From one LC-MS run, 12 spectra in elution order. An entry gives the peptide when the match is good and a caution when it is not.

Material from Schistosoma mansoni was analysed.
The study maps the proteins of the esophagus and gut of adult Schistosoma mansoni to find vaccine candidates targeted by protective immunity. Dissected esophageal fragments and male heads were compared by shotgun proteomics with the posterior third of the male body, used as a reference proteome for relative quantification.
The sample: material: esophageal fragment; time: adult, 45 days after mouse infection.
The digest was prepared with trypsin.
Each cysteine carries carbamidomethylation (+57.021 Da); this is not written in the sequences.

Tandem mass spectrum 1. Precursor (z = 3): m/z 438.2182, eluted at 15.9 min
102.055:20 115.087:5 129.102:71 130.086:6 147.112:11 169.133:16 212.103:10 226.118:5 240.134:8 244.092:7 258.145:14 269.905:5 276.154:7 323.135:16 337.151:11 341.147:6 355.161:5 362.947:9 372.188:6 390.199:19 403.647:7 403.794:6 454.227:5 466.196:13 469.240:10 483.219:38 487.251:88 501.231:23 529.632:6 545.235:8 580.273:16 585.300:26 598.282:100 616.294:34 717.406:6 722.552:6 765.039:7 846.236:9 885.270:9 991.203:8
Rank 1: not identified
Observed mass: 1311.633 Da

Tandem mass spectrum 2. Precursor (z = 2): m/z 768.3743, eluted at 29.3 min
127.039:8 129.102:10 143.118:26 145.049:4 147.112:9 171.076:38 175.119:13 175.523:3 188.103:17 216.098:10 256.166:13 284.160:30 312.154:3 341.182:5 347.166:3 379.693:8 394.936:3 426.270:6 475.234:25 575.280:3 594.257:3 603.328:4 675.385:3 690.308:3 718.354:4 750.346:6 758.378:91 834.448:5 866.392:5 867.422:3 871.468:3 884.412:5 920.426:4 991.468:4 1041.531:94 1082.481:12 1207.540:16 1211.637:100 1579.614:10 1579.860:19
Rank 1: unassigned
Observed mass: 1534.734 Da

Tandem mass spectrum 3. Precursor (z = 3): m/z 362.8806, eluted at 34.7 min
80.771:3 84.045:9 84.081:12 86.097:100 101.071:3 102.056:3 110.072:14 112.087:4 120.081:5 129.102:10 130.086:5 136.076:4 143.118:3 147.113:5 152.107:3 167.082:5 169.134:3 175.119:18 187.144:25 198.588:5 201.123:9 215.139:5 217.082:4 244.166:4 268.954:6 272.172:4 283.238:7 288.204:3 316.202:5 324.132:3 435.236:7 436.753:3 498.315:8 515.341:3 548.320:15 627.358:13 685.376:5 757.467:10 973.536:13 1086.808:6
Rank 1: LTAEVERLR
ID confidence: 40%
Observed mass: 1085.620 Da
Ion assignments: immonium E-H2O at 84.045, immonium L/I at 86.097, immonium E at 102.056, immonium R-NH3 at 112.087, y1 at 175.119, a2 at 187.144, b2 at 215.139, y2 at 288.204, y7++ at 436.753, y8 at 973.536

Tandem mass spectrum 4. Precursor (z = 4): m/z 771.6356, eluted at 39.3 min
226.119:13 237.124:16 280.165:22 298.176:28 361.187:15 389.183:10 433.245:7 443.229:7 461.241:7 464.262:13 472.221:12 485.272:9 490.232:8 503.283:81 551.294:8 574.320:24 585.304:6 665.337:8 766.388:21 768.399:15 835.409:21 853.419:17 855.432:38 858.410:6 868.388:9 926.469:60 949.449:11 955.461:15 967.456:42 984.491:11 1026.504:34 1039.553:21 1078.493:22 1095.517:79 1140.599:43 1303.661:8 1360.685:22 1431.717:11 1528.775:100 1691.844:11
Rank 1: no confident match
Observed mass: 3082.513 Da

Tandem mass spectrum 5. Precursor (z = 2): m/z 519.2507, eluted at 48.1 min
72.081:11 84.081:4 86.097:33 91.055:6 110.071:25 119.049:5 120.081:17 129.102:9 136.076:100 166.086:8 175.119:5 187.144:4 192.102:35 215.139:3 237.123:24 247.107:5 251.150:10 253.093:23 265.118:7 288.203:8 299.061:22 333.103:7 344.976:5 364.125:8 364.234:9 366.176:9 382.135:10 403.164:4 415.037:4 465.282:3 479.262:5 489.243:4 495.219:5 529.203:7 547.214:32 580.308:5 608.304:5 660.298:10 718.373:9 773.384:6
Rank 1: YTIIHDEF
ID confidence: 75%
Observed mass: 1036.487 Da
Ion assignments: immonium L/I at 86.097, immonium H at 110.071, immonium F at 120.081, immonium Y at 136.076, y1 at 166.086, int. TI-CO at 187.144, int. TI at 215.139, a2 at 237.123, b2-H2O at 247.107, int. IH at 251.150, int. HD at 253.093, b2 at 265.118, int. HDE-H2O at 364.125, int. IIH at 364.234, int. IHD at 366.176, int. HDE at 382.135, int. TIIH at 465.282, int. IIHD at 479.262, int. IHDE at 495.219, y4-H2O at 529.203, y4 at 547.214, y5 at 660.298, y6 at 773.384

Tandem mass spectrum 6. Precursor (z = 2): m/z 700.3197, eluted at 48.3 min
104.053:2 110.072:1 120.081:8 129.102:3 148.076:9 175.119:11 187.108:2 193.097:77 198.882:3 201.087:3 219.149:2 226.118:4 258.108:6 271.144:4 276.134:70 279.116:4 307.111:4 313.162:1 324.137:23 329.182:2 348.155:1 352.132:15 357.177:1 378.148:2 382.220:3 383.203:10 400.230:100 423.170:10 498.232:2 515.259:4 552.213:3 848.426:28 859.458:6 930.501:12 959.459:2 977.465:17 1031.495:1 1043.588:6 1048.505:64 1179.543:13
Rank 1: unassigned
Observed mass: 1398.625 Da
A peptide near this m/z would explain some peaks: AADVLATENINIR [z=2] - y1 at 175.119, b3 at 258.108, b4 at 357.177, y7 at 859.458, y8 at 930.501, y9 at 1043.588

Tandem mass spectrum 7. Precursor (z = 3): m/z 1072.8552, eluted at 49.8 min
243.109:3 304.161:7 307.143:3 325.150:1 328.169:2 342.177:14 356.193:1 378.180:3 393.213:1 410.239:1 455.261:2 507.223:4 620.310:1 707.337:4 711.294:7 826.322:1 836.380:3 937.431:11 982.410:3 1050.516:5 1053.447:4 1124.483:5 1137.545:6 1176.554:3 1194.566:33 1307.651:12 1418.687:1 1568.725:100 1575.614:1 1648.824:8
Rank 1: MTQRDVFLNRSEMMNLLMYLPTWNGR
ID confidence: 55%
Observed mass: 3215.544 Da
Ion assignments: y9 at 1137.545

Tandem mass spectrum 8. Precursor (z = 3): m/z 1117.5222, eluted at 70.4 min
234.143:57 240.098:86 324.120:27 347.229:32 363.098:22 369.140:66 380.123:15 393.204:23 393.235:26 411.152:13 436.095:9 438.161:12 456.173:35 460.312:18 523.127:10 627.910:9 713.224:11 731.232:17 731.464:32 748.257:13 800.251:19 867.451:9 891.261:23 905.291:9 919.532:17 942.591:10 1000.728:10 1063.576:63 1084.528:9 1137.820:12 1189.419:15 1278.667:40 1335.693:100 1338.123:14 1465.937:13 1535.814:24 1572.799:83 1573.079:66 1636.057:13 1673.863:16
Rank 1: no reliable match
Observed mass: 3349.545 Da

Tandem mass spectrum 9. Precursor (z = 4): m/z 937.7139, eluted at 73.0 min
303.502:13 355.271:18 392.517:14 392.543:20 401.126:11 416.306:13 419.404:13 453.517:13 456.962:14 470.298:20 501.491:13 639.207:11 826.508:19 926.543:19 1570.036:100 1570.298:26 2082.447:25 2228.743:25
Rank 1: no reliable match
Observed mass: 3746.826 Da

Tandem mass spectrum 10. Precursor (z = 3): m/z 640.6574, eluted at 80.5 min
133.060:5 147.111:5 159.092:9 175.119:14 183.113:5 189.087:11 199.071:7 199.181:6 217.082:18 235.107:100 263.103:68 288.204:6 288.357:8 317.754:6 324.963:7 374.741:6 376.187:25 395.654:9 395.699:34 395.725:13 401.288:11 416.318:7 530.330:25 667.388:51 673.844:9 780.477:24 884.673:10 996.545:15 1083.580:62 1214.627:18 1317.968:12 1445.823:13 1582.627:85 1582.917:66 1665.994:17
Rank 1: no reliable match
Observed mass: 1918.950 Da

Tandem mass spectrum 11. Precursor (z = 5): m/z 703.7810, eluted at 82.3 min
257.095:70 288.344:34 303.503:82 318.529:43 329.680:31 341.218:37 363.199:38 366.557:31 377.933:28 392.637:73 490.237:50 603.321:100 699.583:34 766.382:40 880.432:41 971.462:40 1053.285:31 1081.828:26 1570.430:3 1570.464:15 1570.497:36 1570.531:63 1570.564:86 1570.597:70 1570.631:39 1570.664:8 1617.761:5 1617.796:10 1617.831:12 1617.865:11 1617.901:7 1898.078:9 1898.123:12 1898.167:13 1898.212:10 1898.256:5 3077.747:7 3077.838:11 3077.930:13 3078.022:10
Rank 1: no reliable match
Observed mass: 3513.869 Da

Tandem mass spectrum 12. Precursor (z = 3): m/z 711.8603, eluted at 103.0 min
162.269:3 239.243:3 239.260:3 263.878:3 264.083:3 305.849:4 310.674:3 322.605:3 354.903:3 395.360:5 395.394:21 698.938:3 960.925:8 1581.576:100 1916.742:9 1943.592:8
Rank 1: not identified
Observed mass: 2132.559 Da